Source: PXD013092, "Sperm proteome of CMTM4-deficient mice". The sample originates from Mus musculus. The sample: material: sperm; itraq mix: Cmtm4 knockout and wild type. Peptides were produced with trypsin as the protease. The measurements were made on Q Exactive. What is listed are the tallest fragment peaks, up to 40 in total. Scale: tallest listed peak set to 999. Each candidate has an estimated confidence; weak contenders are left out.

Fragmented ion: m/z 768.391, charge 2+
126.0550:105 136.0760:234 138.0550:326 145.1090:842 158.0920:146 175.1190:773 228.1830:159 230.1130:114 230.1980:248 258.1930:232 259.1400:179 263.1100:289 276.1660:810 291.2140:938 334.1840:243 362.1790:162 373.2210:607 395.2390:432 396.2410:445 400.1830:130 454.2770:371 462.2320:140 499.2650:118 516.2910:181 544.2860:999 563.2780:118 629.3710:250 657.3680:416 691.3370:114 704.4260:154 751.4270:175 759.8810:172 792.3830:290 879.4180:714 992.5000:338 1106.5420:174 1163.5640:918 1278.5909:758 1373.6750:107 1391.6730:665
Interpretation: (+144.10)-LDGNLSTQTGETR (prob. 99%)
Explained intensity: 66%; Bonds covered: 11 of 12; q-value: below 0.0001; From protein: Tubulin-specific chaperone D (Tbcd, Q8BYA0); Location: 170-182; Observed mass: 1534.767 Da
Peak labels:
ion	m/z
tag ion	145.11
y1-NH3	158.09
y1	175.12
internal TQ	230.11
a1	230.20
b1	258.19
y2-NH3	259.14
y2	276.17
b2	373.22
internal DGNL	400.18
y4	462.23
a4	516.29
b4	544.29
y5	563.28
a5	629.37
b5	657.37
y6	691.34
prec-NH3 2+	759.88
y7	792.38
y8	879.42
y9	992.50
y10	1106.54
y11	1163.56
y12	1278.59